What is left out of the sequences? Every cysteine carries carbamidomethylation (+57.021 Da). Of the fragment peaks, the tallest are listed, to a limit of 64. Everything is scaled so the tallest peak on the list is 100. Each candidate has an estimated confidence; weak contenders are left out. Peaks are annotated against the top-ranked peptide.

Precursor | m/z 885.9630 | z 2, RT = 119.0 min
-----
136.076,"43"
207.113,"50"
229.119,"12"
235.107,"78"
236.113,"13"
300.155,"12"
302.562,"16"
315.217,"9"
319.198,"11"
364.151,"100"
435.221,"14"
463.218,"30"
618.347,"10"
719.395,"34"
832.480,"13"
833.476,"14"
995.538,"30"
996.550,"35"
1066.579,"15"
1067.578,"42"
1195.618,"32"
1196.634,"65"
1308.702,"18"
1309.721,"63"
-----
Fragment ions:
319.198: y3
618.347: y6
719.395: y7
832.480: y8
995.538: y9
1066.579: y10
1195.618: y11
1308.702: y12
235.107: b2
364.151: b3
463.218: b4
207.113: a2
435.221: a4
229.119: int(EV)
300.155: int(AEV)
136.076: immonium Y
236.113: b2 13C
Sequence: YAEVIEAYLTGLETAK, 0.99
Calculated monoisotopic mass: 1769.9087 Da; Share of listed intensity explained: 68%; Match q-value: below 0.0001; From protein: Transaldolase (tal, A0ACD4BAX5); Precursor neutral mass: 1769.911 Da; Residues the ladder does not order: Y1-A2, G11-E13, T14-K16

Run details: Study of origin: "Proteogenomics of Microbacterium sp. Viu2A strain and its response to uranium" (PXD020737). The sample is from Microbacterium sp. Conditions of this sample: strain: Viu2A. The sample was digested using trypsin. The peptides were measured on Q Exactive HF.